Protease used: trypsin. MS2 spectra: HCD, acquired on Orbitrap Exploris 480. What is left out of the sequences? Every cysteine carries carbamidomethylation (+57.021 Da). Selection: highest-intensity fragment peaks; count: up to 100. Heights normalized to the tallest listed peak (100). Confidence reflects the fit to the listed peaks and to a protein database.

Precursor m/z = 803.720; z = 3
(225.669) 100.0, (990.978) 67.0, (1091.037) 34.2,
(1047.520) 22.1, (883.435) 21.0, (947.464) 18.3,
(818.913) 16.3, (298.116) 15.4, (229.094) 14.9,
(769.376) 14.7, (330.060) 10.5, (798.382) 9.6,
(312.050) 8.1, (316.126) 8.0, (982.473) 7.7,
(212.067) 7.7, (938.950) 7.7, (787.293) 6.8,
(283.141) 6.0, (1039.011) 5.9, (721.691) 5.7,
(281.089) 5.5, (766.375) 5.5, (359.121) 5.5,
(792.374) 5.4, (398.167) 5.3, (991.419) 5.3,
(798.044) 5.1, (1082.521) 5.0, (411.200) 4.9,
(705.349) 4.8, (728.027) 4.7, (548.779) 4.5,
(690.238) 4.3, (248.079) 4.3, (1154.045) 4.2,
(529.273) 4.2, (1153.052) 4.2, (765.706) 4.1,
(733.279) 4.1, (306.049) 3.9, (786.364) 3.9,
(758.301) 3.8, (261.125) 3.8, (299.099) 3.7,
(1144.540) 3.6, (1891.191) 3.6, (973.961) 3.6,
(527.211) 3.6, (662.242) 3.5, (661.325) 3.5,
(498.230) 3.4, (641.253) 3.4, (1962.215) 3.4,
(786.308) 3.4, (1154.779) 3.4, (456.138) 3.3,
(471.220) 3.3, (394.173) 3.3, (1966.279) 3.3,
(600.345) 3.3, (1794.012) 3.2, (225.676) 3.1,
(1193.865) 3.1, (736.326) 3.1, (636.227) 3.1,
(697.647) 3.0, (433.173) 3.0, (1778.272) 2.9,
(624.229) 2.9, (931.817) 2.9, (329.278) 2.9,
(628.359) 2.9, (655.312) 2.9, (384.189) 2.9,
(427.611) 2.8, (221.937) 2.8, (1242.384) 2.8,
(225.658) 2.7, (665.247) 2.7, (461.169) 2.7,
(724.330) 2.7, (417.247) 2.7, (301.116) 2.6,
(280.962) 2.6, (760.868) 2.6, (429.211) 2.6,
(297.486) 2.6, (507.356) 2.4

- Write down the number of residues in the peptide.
  20 residues.

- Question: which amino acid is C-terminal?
  R = arginine.

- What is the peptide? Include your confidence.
  NNSLSQEVQNAQHQREELER (prob. 99%)

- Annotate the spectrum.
  b2-NH3 (212.067); b2 (229.094); b3-H2O (298.116); b3-NH3 (299.099); b3 (316.126); b4-H2O (411.200); y3 (417.247); b4 (429.211); int EVQN (471.220); b5-H2O (498.230); y8^2+ (548.779); y11^2+ (705.349); y12-NH3^2+ (760.868); y19^3+ (765.706); y12^2+ (769.376); p-NH3^3+ (798.044); p-NH3^3+ isotope (798.382); y13^2+ (818.913); y14^2+ (883.435); y15-NH3^2+ (938.950); y15^2+ (947.464); y16^2+ (990.978); y17-NH3^2+ (1039.011); y17^2+ (1047.520); y18-NH3^2+ (1082.521); y18^2+ (1091.037)